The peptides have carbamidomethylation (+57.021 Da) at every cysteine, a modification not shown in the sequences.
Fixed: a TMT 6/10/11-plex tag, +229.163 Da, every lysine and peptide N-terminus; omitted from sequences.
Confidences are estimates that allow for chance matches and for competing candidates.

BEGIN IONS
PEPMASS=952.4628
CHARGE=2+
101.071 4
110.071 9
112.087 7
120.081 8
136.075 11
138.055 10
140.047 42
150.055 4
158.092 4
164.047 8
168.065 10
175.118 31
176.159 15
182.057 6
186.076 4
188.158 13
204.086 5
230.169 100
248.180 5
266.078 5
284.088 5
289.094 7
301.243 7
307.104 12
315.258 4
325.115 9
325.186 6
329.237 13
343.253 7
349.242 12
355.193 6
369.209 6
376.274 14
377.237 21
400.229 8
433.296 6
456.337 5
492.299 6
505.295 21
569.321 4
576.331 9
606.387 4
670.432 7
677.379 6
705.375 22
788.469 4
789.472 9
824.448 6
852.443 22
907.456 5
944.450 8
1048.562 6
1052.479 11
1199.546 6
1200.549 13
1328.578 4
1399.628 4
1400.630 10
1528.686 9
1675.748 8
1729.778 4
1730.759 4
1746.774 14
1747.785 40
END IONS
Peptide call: FQAEFPVQCTYER
Conf.: 99%
Molecular formula: C83[13C]4H127N20[15N]O25S | Theoretical neutral mass: 1902.9137 Da | Precursor error: -1.4 ppm | Bonds covered: 7 of 12 | Taxon: Nematostella vectensis | Peptide ends: one end was not made by the enzyme
Matched peaks:
y(1) +R 175.118
y(8) 1052.479
y(9) +F 1199.546
y(10) +E 1328.578
y(11) +A 1399.628
b(1) +F 377.237
b(2) +Q 505.295
b(3) +A 576.331
b(4) +E 705.375
b(5) +F 852.443
b(7) +PV 1048.562
y(1)-NH3 158.092
a(1) 349.242
a(4) 677.379
a(5) 824.448
int PVQ 325.186
imm. Q 101.071
imm. R-NH3 112.087
imm. F 120.081
imm. Y 136.075
intact tag 230.169

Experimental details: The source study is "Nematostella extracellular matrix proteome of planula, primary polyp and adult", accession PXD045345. Species sampled: Nematostella vectensis. Recorded for this sample: material: decellularized mesoglea (extracellular matrix). Digestion protease: trypsin. Acquisition instrument: Q Exactive.